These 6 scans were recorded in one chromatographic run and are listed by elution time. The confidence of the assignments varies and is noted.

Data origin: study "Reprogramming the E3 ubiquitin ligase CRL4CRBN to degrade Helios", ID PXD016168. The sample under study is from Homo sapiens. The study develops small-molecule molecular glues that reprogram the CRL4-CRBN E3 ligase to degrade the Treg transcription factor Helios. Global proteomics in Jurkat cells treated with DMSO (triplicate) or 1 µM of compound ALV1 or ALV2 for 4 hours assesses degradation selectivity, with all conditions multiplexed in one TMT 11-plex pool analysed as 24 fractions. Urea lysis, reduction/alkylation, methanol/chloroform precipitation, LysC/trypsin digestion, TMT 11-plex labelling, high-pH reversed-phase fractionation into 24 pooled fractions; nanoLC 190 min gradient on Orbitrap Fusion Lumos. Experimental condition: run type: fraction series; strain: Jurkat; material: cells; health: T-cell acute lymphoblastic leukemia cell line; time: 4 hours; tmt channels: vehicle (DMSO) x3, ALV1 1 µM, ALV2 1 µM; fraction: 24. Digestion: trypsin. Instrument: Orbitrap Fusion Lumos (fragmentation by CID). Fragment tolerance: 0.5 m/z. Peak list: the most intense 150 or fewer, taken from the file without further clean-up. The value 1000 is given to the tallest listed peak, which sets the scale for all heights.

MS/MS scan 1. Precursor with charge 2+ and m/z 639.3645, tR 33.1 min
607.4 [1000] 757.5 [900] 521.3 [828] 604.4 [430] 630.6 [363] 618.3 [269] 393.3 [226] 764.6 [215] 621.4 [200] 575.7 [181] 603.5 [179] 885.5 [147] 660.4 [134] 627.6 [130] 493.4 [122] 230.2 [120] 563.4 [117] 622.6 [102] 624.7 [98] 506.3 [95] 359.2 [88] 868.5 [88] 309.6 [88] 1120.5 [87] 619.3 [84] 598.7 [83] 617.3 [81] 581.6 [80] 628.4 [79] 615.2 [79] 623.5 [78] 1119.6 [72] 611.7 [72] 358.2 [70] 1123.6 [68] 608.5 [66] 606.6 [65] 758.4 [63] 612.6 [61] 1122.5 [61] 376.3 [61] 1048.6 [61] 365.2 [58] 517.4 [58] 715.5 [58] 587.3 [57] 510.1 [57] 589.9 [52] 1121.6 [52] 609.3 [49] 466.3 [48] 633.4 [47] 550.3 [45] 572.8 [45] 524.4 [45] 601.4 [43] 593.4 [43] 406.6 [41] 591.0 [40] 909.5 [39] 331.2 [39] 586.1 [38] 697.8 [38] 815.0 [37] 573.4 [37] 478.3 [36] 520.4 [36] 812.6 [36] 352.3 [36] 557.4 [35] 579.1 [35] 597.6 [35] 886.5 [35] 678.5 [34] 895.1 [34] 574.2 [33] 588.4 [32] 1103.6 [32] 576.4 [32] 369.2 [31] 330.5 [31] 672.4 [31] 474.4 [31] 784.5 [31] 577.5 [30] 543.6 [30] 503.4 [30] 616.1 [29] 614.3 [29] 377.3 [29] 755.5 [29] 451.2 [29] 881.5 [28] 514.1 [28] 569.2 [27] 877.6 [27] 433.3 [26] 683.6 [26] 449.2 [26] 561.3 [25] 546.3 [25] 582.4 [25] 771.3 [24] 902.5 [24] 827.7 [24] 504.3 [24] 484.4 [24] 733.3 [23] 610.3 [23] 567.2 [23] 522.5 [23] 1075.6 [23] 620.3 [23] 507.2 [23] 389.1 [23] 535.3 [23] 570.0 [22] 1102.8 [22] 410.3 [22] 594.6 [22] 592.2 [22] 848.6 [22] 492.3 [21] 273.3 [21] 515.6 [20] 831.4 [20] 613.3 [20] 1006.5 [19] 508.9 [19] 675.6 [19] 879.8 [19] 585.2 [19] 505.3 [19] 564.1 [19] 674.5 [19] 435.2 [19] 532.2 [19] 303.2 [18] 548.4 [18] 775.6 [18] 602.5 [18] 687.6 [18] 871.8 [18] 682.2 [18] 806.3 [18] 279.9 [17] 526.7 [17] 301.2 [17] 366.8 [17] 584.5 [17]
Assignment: [+229.1629]-YQPPPPPPR
Probability: 99%
Error: +1.1 ppm
Cleavages seen: 7 of 8
Neutral mass: 1276.714 Da
Residues the ladder does not order: none
Identified fragments:
ion	m/z
y(3)	369.2
y(4)	466.3
y(5)	563.4
y(6)	660.4
y(7)	757.5
y(8)	885.5
b(1)	393.3
b(2)	521.3
b(3)	618.3
b(4)	715.5
b(5)	812.6
b(6)	909.5
b(8)	1103.6
y(3)-NH3	352.3
y(8)-NH3	868.5
b(2)-H2O	503.4
b(3)-NH3	601.4
a(1)	365.2
a(2)	493.4
precursor-H2O^2+	630.6
b(2) iso1	522.5
b(3)-NH3 iso1	602.5
b(3) iso1	619.3
y(7) iso1	758.4
y(8) iso1	886.5

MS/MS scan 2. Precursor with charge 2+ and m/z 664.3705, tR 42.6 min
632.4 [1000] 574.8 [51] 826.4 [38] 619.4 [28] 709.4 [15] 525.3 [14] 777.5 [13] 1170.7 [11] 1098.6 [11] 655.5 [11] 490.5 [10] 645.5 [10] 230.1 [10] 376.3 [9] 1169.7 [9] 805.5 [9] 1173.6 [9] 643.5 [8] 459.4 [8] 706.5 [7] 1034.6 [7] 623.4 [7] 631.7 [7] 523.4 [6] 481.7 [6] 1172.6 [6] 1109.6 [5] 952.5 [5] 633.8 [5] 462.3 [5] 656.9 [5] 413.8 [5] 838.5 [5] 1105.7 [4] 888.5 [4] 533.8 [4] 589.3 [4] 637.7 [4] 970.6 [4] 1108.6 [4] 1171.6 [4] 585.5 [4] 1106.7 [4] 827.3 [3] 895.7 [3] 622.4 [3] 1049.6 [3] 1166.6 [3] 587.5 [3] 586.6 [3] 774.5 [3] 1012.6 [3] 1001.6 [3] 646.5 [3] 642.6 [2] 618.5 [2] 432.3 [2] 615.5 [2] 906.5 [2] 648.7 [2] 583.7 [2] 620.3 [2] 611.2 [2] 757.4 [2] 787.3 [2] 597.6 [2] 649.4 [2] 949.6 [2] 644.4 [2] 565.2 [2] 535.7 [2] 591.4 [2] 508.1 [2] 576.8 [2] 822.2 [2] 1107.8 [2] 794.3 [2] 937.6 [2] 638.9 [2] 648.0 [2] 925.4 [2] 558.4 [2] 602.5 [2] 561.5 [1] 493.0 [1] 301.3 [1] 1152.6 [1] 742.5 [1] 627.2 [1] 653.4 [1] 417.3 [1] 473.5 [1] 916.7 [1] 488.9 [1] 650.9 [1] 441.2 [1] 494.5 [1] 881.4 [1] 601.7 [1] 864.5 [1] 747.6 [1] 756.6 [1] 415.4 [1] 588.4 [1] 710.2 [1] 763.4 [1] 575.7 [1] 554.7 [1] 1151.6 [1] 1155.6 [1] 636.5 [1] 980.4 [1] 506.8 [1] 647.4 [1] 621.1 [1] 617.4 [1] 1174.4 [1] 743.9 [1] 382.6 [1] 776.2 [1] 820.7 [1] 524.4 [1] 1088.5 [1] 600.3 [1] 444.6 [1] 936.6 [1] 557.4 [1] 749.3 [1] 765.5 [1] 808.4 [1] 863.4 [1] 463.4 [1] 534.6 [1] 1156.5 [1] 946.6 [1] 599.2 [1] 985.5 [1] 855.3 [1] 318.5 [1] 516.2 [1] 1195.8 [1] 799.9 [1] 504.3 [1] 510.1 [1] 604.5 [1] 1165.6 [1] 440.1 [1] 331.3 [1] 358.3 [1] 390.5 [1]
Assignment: [+229.1629]-M[+15.9949]LESVM[+15.9949]K[+229.1629]
Probability: 60%
Neutral mass: 1326.726 Da
Identified fragments:
ion	m/z
b(3)	619.4
b(3) iso1	620.3

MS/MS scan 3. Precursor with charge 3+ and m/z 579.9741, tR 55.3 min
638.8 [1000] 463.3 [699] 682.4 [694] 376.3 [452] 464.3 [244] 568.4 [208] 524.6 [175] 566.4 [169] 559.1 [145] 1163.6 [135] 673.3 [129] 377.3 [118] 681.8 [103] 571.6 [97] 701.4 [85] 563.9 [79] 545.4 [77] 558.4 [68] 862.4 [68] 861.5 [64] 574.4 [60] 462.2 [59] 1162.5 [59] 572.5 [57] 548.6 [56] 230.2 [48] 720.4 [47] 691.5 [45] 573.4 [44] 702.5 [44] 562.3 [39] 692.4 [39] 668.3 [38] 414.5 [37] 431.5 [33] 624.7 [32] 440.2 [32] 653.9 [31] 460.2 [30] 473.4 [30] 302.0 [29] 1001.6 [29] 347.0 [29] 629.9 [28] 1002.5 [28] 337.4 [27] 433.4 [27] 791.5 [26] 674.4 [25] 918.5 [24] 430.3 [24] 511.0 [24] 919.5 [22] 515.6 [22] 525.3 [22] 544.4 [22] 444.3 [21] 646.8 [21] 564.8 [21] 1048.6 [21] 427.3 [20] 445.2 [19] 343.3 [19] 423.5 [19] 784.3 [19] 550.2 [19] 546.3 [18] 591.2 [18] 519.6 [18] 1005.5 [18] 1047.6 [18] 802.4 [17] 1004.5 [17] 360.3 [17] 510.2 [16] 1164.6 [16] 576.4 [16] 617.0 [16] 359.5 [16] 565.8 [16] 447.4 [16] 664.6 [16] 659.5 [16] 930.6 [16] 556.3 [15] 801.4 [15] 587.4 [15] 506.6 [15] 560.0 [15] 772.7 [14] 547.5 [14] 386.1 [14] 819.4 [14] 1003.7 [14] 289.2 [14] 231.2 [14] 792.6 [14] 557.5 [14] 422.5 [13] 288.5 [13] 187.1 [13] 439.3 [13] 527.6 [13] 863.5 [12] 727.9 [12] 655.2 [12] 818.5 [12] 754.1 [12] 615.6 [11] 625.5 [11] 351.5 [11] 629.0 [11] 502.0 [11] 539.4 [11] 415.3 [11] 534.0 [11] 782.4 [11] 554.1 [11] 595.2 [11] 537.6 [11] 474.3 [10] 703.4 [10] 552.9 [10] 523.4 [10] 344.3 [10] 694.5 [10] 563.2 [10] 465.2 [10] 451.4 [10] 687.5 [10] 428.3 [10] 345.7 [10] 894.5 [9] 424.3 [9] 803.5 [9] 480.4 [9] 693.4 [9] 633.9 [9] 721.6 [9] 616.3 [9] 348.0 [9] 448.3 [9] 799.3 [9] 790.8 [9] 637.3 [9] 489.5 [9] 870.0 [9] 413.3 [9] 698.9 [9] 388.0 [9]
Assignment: [+229.1629]-LTQEC[+57.0215]GEDLSK[+229.1629]
Probability: 99%
Error: -0.9 ppm
Cleavages seen: 8 of 10
Neutral mass: 1736.900 Da
Residues the ladder does not order: L1-T2, Q3-E4
Identified fragments:
ion	m/z
y(1)	376.3
y(2)	463.3
y(4)	691.5
b(2)	444.3
b(4)	701.4
b(5)	861.5
b(6)	918.5
b(7)^2+	524.6
b(8)	1162.5
b(9)^2+	638.8
b(10)^2+	681.8
y(3)-H2O	558.4
a(3)	544.4
y(1) iso1	377.3
y(2) iso1	464.3
b(4) iso1	702.5

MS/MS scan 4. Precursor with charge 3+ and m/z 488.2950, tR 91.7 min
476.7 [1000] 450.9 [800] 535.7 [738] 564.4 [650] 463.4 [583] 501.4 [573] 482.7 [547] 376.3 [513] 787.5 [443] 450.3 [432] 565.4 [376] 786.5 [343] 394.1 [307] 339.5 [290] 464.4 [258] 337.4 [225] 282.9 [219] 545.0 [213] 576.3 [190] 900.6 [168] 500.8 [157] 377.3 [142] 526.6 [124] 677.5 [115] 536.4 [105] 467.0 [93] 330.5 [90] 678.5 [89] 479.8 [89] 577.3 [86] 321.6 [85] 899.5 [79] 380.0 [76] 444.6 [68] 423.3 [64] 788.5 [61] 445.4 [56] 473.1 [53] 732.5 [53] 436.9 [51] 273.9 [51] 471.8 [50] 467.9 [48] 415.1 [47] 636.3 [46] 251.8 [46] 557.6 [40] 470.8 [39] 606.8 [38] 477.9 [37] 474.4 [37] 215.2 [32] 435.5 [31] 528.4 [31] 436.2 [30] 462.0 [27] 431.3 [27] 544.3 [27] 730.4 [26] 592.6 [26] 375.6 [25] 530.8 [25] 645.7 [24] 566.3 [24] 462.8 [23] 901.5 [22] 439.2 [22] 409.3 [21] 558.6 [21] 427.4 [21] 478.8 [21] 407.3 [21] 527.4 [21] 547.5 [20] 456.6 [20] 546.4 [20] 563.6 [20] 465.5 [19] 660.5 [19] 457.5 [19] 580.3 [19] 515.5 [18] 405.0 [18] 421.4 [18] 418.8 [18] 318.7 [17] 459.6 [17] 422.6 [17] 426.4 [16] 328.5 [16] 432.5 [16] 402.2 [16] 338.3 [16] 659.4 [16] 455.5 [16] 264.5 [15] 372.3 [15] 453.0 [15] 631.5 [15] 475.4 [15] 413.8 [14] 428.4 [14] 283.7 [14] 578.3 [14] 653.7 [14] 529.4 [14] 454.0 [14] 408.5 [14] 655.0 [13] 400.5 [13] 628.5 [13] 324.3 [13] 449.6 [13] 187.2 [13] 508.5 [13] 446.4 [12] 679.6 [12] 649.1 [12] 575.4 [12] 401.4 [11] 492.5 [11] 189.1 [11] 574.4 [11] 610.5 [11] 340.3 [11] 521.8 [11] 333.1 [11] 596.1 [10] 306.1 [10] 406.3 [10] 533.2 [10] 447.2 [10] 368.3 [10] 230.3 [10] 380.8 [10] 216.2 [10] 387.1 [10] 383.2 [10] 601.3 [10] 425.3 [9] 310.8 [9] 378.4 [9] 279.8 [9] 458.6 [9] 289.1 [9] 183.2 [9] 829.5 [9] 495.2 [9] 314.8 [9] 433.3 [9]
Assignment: [+229.1629]-TNMPIITSK[+229.1629]
Probability: 99%
Error: +0.1 ppm
Cleavages seen: 6 of 8
Neutral mass: 1461.863 Da
Residues the ladder does not order: T1-M3
Identified fragments:
ion	m/z
y(1)	376.3
y(2)	463.4
y(3)	564.4
y(3)^2+	282.9
y(4)	677.5
y(4)^2+	339.5
b(3)	576.3
b(4)^2+	337.4
b(5)	786.5
b(5)^2+	394.1
b(6)	899.5
b(6)^2+	450.3
y(4)-H2O^2+	330.5
b(7)^2+ or y(7)-H2O^2+	500.8
precursor-H2O^3+	482.7
y(1) iso1	377.3
b(3) iso1	577.3

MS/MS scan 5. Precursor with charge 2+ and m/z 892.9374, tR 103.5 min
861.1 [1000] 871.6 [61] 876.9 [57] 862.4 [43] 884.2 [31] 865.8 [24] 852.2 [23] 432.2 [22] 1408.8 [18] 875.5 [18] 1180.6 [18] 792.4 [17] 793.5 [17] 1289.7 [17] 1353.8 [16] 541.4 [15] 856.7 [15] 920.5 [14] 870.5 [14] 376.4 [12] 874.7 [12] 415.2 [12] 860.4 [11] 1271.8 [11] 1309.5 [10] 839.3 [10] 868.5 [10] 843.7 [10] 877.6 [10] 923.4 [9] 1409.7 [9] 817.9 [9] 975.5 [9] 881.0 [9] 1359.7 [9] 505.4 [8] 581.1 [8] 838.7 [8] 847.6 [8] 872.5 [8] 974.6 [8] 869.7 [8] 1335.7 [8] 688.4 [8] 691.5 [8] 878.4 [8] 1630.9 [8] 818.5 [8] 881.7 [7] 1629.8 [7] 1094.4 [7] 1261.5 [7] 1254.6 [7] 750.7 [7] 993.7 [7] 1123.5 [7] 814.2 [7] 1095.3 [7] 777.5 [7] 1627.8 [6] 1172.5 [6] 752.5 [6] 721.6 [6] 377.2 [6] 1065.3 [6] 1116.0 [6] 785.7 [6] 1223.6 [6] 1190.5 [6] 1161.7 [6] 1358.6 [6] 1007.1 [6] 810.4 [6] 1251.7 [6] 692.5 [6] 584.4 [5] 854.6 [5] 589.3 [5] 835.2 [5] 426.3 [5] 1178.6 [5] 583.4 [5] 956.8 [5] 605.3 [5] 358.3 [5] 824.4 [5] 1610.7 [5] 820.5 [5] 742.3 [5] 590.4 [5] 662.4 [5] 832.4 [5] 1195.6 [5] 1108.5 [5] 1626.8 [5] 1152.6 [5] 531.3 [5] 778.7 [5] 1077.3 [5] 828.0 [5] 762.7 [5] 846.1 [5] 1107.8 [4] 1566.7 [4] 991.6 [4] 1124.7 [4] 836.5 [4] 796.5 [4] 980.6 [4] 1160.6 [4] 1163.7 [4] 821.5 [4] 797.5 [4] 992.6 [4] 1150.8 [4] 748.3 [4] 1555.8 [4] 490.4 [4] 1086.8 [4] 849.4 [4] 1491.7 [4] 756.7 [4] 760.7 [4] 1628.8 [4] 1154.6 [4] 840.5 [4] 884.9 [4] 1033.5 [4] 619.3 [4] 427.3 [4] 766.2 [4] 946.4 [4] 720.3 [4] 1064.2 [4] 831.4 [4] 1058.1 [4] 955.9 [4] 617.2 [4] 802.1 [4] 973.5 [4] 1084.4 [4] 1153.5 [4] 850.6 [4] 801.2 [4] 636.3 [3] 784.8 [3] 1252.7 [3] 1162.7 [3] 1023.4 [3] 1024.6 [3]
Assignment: [+229.1629]-M[+15.9949]VEFLQC[+57.0215]TVPC[+57.0215]R
Probability: 90%
Error: -1.1 ppm
Cleavages seen: 1 of 11
Neutral mass: 1783.860 Da
Residues the ladder does not order: M1-V9, P10-R12
Identified fragments:
ion	m/z
y(3)	432.2
precursor-H2O^2+	884.2

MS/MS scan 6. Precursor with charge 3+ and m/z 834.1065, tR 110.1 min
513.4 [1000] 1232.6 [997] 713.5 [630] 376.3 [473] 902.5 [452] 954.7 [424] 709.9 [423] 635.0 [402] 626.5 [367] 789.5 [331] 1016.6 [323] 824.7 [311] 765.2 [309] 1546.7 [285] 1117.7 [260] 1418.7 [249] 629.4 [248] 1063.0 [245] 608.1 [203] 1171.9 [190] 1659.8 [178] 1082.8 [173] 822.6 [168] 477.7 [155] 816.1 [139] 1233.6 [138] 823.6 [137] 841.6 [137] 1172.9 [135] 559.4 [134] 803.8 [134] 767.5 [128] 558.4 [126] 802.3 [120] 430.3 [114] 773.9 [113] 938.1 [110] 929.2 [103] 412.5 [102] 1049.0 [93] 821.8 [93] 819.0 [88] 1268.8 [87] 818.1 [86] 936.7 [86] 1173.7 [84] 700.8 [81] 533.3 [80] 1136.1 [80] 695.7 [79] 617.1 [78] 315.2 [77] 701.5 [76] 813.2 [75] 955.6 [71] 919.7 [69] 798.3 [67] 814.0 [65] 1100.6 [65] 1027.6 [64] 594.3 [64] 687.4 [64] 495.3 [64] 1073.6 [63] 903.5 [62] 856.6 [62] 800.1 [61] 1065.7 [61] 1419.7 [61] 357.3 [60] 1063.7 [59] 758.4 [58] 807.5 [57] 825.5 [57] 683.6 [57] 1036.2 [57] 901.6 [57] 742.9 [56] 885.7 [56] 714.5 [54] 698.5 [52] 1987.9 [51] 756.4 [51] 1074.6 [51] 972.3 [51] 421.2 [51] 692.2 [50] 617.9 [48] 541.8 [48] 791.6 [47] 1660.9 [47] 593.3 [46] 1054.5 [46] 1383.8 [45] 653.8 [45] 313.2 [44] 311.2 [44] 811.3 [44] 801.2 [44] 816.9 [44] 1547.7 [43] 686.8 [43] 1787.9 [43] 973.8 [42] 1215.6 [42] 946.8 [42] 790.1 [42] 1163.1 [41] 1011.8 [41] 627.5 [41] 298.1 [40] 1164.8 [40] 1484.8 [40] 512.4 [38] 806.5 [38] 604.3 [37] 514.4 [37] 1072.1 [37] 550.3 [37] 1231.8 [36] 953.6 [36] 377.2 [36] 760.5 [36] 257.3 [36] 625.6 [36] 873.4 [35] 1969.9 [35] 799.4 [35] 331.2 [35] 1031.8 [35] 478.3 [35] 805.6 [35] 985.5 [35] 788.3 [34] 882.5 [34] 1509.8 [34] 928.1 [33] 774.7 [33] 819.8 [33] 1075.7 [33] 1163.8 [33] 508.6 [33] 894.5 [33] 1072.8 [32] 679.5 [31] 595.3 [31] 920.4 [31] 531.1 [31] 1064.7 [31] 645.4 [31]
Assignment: [+229.1629]-AEQAC[+57.0215]LNTDWQIQSLHK[+229.1629]
Probability: 99%
Error: +1.2 ppm
Cleavages seen: 15 of 16
Neutral mass: 2499.298 Da
Residues the ladder does not order: A1-E2
Identified fragments:
ion	m/z
y(1)	376.3
y(2)	513.4
y(3)	626.5
y(4)	713.5
y(5)	841.6
y(6)	954.7
y(7)	1082.8
y(8)	1268.8
y(8)^2+	635.0
y(9)	1383.8
y(10)	1484.8
y(10)^2+	742.9
y(11)^2+	800.1
y(12)^2+	856.6
y(15)^2+	1036.2
b(2)	430.3
b(3)	558.4
b(4)	629.4
b(5)	789.5
b(6)	902.5
b(7)	1016.6
b(8)	1117.7
b(8)^2+	559.4
b(9)	1232.6
b(10)	1418.7
b(10)^2+	709.9
b(11)	1546.7
b(11)^2+	773.9
b(12)	1659.8
b(13)	1787.9
b(13)^2+	894.5
b(14)^2+	938.1
b(16)^2+	1063.0
y(2)-H2O	495.3
b(9)-H2O^2+	608.1
b(10)-H2O^2+	700.8
b(11)-H2O^2+	765.2
b(12)-H2O^2+	821.8
b(14)-H2O^2+	929.2
y(13)^2+ or y(6)-H2O	936.7
y(1) iso1	377.2
y(2) iso1	514.4
y(3) iso1	627.5
y(4) iso1	714.5
b(6) iso1	903.5
y(6) iso1	955.6
b(9) iso1	1233.6
b(10) iso1	1419.7
b(11) iso1	1547.7
b(12) iso1	1660.9